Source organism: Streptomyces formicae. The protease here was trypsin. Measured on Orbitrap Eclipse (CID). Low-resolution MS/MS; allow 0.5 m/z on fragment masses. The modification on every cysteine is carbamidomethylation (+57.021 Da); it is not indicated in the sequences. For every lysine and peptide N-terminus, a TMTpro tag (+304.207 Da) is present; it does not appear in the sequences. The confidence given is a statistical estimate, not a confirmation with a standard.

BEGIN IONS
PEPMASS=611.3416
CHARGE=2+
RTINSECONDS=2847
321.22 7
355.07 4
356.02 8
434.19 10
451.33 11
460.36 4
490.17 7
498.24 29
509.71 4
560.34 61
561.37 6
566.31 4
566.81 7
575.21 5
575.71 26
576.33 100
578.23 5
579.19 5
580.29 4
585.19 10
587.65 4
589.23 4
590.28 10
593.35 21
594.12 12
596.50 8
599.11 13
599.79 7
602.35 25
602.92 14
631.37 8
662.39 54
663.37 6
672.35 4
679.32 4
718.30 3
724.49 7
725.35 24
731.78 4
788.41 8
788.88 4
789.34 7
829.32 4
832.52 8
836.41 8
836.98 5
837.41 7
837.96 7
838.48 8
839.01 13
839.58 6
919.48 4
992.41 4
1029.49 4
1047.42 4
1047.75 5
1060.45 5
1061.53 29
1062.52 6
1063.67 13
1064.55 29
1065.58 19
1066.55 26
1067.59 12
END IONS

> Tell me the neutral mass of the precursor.
The m/z less the proton mass (1.00728), all multiplied by 2, is 1220.669 Da.

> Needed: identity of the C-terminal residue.
Arginine [R].

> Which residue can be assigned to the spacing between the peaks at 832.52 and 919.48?
That is a gap of 86.96, so it matches serine (S) (residue mass 87.03).

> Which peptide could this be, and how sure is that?
EIDGISQR (prob. 95%)

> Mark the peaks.
| m/z | ion |
|---|---|
| 560.34 | y5+ |
| 788.41 | y7+ |
| 434.19 | b1+ |
| 662.39 | b3+ |
| 832.52 | b5+ |
| 919.48 | b6+ |
| 1047.75 | b7+ |
| 1029.49 | b7-H2O+ |
| 602.35 | prec-H2O++ |
| 561.37 | y5+ iso1 |
| 663.37 | b3+ iso1 |

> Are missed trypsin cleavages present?
It has none.

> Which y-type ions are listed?
y5 and y7.

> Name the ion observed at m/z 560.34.
The annotation at m/z 560.34 is y5+, which stands for the last 5 residues (GISQR), charge 1+.

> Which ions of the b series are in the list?
b1, b3, b5, b6 and b7.